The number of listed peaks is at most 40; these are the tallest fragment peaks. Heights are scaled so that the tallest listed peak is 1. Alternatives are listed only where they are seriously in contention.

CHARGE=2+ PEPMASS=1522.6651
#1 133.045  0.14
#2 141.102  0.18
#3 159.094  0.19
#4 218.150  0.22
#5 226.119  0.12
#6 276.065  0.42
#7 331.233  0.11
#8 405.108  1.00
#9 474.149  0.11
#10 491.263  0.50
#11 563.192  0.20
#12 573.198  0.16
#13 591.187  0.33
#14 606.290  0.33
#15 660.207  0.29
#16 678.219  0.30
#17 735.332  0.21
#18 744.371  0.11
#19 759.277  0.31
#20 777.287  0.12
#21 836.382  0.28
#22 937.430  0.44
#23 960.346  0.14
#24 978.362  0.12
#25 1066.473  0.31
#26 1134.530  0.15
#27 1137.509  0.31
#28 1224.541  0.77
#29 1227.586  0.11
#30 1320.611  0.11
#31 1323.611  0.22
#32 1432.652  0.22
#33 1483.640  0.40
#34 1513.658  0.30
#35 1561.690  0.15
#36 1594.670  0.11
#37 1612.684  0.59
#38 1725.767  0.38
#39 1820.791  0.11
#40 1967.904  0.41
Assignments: a1 = 133.045 | immonium W = 159.094 | y2 = 218.150 | b2 = 276.065 | y3 = 331.233 | b3 = 405.108 | y4 = 491.263 | a4 = 563.192 | b4 = 591.187 | y5 = 606.290 | b5-H2O = 660.207 | b5 = 678.219 | y6 = 735.332 | b6-H2O = 759.277 | b6 = 777.287 | y7 = 836.382 | y8 = 937.430 | b8-H2O = 960.346 | b8 = 978.362 | y9 = 1066.473 | y20^2 = 1134.530 | y10 = 1137.509 | y11 = 1224.541 | y22^2 = 1227.586 | y23^2 = 1320.611 | y12 = 1323.611 | b12 = 1432.652 | y13 = 1483.640 | parent-H2O^2 = 1513.658 | b13 = 1561.690 | y14-H2O = 1594.670 | y14 = 1612.684 | y15 = 1725.767 | b15 = 1820.791 | y17 = 1967.904
Possible sequences:
- C(cam)DEWSVNSVGK(cam)IEC(cam)VSAETTEDC(cam)IAK 0.75
- anything else 0.25

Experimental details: Material from Homo sapiens was analysed. Proteins were proteolysed with trypsin. Spectrometer: Orbitrap Exploris 480.